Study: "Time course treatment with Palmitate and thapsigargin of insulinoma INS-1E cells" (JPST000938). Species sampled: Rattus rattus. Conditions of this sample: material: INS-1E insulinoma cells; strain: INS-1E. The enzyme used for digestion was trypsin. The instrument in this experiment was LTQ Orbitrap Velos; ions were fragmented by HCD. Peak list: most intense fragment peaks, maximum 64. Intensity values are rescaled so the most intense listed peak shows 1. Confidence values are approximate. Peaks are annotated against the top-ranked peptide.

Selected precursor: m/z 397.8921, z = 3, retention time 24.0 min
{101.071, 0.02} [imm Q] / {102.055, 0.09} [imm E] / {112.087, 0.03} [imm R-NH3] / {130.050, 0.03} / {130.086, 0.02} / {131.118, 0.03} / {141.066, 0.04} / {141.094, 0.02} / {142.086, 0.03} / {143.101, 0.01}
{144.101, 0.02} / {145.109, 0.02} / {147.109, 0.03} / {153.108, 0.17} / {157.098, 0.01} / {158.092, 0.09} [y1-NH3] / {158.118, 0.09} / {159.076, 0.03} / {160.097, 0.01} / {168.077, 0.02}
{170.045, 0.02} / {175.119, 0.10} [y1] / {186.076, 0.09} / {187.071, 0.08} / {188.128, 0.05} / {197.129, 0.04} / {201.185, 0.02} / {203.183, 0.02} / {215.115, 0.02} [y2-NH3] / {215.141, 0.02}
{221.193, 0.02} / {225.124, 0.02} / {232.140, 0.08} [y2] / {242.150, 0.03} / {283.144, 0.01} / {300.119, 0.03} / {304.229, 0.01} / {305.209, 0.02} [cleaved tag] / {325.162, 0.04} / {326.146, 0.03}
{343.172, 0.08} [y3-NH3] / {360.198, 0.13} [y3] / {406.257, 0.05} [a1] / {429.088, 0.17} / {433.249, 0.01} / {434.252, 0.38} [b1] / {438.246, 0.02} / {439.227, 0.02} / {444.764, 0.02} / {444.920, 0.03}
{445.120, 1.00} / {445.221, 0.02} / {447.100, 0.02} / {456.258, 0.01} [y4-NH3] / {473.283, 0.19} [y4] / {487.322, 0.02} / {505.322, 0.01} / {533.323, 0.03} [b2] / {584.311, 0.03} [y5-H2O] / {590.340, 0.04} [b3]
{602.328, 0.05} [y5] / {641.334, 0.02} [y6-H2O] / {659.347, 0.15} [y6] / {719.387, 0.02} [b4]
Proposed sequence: (itraq8)-EVGELQGR (near certain, 99%)
PTMs: an iTRAQ 8-plex tag on the N-terminus | Calculated mass: 1190.6562 Da | Share of listed intensity explained: 40% | Cleavages seen: 7 of 7 | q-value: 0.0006 | From protein: Myosin heavy chain 14 (Myh14, A0A8I6A9A3) | Position in protein: 936-943